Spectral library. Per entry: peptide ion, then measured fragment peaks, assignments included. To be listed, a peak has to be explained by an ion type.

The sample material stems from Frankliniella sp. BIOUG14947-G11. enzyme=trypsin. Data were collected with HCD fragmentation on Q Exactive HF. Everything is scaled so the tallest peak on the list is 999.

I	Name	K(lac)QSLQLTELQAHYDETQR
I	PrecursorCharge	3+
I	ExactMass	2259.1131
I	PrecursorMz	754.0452
Ion m/z,INTENSITY,annotation
173.128,367,a1+
175.119,81,y1+
201.123,55,int(SL)
215.138,34,int(LT)
242.149,57,int(LQ)
312.155,167,b2-NH3+
329.181,683,b2+
398.203,37,b3-H2O+
404.224,72,y3+
416.213,216,b3+
442.265,43,int(SLQL)
474.712,92,y7++
511.286,63,b4-H2O+
529.297,37,b4+
533.268,122,y4+
565.747,44,y9-NH3++
630.801,118,y10++
648.294,116,y5+
657.357,41,b5+
695.321,51,y11++
745.846,277,y12++
748.040,112,p-H2O+++
802.387,349,y13++
811.358,235,y6+
857.411,78,y14-H2O++
857.904,251,y14-NH3++
866.418,266,y14++
922.959,194,y15++
948.414,285,y7+
957.470,73,y16-H2O++
957.965,116,y16-NH3++
966.474,999,y16++
1019.450,356,y8+
1021.495,67,y17-H2O++
1021.992,129,y17-NH3++
1030.500,76,y17++
1147.512,133,y9+
1260.591,127,y10+
1389.633,100,y11+
1490.690,122,y12+
1603.756,57,y13+
Probability correct: 90%